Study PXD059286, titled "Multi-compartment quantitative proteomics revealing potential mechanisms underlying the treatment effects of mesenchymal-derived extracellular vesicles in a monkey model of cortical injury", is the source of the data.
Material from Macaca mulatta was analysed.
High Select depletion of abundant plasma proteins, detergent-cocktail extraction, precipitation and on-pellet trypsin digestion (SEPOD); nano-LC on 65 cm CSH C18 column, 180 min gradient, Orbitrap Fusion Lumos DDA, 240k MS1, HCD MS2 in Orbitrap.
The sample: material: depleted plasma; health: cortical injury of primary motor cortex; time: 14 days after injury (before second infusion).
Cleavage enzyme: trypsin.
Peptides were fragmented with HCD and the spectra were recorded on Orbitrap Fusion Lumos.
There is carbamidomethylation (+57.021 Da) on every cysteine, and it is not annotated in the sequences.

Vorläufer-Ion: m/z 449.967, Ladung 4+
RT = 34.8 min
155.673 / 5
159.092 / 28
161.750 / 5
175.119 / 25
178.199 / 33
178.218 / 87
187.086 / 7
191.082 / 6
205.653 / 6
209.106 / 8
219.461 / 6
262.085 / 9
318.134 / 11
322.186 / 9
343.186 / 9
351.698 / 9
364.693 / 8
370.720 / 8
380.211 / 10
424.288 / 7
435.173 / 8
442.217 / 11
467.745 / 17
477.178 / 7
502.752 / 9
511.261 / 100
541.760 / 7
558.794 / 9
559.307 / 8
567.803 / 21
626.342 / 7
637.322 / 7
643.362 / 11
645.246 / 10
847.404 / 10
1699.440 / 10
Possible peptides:
1) TCQSWLSMTPHRHR: secure, 99%
Theoretical neutral mass: 1795.8359 Da | Matched intensity: 46% | Observed mass: 1795.839 Da | Order taken from the database: T1-C2, Q3-S4, M8-T9, P10-H13
Marked peaks:
immonium W 159.092
y1 175.119
b2 262.085
y5-NH3^2 343.186
y5^2 351.698
y7^2 467.745
b4 477.178
y8-NH3^2 502.752
y8^2 511.261
y9-H2O^2 558.794
y9^2 567.803
b5-H2O 645.246